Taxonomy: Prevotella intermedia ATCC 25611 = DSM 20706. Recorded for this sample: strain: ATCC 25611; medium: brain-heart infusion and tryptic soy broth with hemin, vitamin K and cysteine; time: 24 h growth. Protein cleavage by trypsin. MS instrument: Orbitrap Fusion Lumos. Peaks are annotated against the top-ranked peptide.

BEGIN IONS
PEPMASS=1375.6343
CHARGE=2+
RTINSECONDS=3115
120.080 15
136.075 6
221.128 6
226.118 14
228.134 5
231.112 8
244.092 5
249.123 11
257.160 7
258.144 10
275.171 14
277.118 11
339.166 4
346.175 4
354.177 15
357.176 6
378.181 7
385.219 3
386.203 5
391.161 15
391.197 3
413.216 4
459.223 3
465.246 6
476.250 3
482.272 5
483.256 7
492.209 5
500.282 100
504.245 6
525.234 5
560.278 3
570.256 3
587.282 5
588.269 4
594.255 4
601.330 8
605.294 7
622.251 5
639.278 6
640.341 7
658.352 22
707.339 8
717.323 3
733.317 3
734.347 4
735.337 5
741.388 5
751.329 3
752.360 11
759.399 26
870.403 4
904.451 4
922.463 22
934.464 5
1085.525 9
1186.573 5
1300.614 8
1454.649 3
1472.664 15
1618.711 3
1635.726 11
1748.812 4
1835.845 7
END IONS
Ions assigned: 120.08 -> imm(F), 136.08 -> imm(Y), 221.13 -> a(2), 226.12 -> internal-PQ, 228.13 -> internal-NL, 231.11 -> b(2)-H2O, 244.09 -> internal-EN, 249.12 -> b(2), 257.16 -> y(2)-H2O, 258.14 -> y(2)-NH3, 275.17 -> y(2), 277.12 -> internal-FE, 339.17 -> internal-ENL-H2O, 354.18 -> internal-PQQ, 357.18 -> internal-ENL, 378.18 -> b(3)-H2O, 385.22 -> y(3)-H2O, 386.20 -> y(3)-NH3, 391.16 -> internal-FEN, 391.20 -> internal-NLY, 482.27 -> y(4)-H2O, 483.26 -> y(4)-NH3, 492.21 -> internal-TFEN, 500.28 -> y(4), 504.25 -> internal-FENL, 525.23 -> b(4), 601.33 -> y(5), 622.25 -> b(5)-NH3, 639.28 -> b(5), 640.34 -> y(6)-H2O, 658.35 -> y(6), 734.35 -> b(6)-H2O, 735.34 -> b(6)-NH3, 741.39 -> y(7)-H2O, 752.36 -> b(6), 759.40 -> y(7), 904.45 -> y(8)-H2O, 922.46 -> y(8), 1085.53 -> y(9), 1186.57 -> y(10), 1300.61 -> y(11), 1454.65 -> y(13)-H2O, 1472.66 -> y(13), 1618.71 -> y(14)-NH3, 1635.73 -> y(14), 1748.81 -> y(15), 1835.85 -> y(16)
Likeliest peptide: FTFENLYSLYGDNTYYTGTPQQK
Confidence: 99%
Chemical formula: C127H176N28O41 | Calculated monoisotopic mass: 2749.2548 Da | Mass error: -0.3 ppm | Explained intensity: 87% | Bond coverage: 17 of 22 | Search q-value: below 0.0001 | Species: Prevotella intermedia | Precursor neutral mass: 2749.254 Da | Residues the ladder does not order: F1-T2, F3-E4, G11-D12, P20-Q21, Q22-K23